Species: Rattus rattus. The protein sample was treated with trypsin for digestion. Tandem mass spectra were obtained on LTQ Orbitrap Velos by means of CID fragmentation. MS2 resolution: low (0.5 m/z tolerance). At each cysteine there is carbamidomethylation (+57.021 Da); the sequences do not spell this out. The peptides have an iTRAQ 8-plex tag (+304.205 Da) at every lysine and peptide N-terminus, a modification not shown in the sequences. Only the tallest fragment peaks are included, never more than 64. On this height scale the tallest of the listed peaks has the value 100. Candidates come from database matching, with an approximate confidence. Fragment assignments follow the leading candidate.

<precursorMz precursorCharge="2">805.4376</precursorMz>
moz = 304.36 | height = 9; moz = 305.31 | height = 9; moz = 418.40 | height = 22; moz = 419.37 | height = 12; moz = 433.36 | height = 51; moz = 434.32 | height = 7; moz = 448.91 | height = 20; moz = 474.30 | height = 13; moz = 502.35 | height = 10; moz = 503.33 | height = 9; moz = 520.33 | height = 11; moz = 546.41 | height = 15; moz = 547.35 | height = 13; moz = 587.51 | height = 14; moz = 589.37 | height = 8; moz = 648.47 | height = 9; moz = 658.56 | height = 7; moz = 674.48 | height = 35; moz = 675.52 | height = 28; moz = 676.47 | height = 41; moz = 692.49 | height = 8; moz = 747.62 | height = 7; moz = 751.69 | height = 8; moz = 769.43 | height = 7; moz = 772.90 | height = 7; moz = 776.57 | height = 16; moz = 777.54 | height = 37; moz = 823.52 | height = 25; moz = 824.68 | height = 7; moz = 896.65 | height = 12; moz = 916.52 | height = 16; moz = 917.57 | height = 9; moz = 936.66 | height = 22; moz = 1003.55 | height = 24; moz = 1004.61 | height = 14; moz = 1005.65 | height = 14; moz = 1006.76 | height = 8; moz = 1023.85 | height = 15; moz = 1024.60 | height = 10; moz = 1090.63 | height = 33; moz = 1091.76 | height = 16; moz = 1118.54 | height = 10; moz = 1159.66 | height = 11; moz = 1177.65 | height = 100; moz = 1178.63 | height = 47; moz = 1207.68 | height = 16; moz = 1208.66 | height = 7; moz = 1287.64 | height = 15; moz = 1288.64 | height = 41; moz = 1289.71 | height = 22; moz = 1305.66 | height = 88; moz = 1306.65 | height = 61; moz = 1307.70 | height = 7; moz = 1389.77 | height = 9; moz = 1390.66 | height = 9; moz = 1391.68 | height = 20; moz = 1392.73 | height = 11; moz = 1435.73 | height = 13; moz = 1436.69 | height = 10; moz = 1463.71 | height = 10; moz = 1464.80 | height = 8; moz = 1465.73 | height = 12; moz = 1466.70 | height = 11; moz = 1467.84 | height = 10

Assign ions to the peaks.
y2+ 304.36; b1+ 433.36; b1+ isotope 434.32; y4+ 474.30; b2-H2O+ 502.35; b2+ 520.33; y5+ 587.51; y6+ 674.48; b4-H2O+ 676.47; y7-H2O+ 769.43; b5+ 823.52; b5+ isotope 824.68; y8+ 916.52; y8+ isotope 917.57; b6+ 936.66; y9+ 1003.55; y9+ isotope 1004.61; y10+ 1090.63; y10+ isotope 1091.76; y11-H2O+ 1159.66; y11+ 1177.65; y11+ isotope 1178.63; b9+ 1207.68; b9+ isotope 1208.66; b11+ 1435.73; b11+ isotope 1436.69

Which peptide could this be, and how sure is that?
QSSSEISLAVER 0.99